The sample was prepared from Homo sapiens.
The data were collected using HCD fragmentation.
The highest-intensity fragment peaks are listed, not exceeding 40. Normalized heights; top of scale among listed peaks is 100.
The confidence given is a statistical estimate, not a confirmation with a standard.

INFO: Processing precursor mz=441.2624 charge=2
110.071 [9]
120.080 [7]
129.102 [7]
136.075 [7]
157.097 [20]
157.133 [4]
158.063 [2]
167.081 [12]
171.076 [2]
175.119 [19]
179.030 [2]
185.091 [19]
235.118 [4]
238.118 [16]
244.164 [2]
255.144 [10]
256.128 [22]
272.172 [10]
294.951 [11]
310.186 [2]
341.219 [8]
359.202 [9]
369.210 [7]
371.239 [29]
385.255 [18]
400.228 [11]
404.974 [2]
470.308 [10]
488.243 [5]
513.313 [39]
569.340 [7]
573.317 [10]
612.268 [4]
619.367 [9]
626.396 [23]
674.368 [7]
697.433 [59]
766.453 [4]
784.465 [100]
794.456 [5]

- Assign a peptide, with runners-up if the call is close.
  PSAILQPR, 99%

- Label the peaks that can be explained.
  - y1+, 175.119
- y2+, 272.172
- y3+, 400.228
- y4+, 513.313
- y5+, 626.396
- y6+, 697.433
- y7+, 784.465
- b2+, 185.091
- b3+, 256.128
- b4+, 369.210
- y2-NH3+, 255.144
- y7-H2O+, 766.453
- b2-H2O+, 167.081
- b3-H2O+, 238.118
- a2+, 157.097
- a4+, 341.219

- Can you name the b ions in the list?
  b2, b3 and b4.

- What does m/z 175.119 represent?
  The peak at m/z 175.119 is y1+: the last residue (R), charge 1+.

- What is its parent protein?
  von Willebrand factor C and EGF domain-containing protein (VWCE, Q96DN2), residues 271 to 278.

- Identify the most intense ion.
  The ion at m/z 784.465 is y7+, corresponding to the last 7 residues (SAILQPR), charge 1+.